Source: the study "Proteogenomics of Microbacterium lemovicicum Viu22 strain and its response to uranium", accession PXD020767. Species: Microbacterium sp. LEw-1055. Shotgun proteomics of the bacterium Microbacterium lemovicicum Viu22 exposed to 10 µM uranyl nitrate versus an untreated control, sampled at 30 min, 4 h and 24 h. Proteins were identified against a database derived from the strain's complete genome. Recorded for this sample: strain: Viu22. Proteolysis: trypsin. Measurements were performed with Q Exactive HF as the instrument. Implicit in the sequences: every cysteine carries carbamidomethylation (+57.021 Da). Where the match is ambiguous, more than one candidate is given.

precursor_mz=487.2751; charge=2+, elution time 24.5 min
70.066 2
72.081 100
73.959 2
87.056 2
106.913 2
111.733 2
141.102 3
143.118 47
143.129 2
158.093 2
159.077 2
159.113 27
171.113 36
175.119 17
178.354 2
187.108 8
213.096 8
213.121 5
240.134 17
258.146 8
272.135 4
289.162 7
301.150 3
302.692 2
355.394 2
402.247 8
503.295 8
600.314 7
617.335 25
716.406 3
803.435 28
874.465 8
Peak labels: immonium V at 72.081 | immonium N at 87.056 | a2+ at 143.118 | y1-NH3+ at 158.093 | AS internal at 159.077 | SV-CO internal at 159.113 | b2+ at 171.113 | y1+ at 175.119 | SV internal at 187.108 | b3-H2O+ at 240.134 | b3+ at 258.146 | y2-NH3+ at 272.135 | y2+ at 289.162 | SVN internal at 301.150 | y3+ at 402.247 | y4+ at 503.295 | y5-NH3+ at 600.314 | y5+ at 617.335 | y6+ at 716.406 | y7+ at 803.435 | y8+ at 874.465
Ranked matches:
  VASVNTINR: 99%
Mods: none
Monoisotopic mass: 972.5352 Da
Precursor error: +0.4 ppm
Share of listed intensity explained: 92%
Bond coverage: 8 of 8
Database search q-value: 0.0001
Protein match: Large ribosomal subunit protein uL23 (rplW, A0A4Y3QG40)
Location: 55-63
Measured neutral mass: 972.536 Da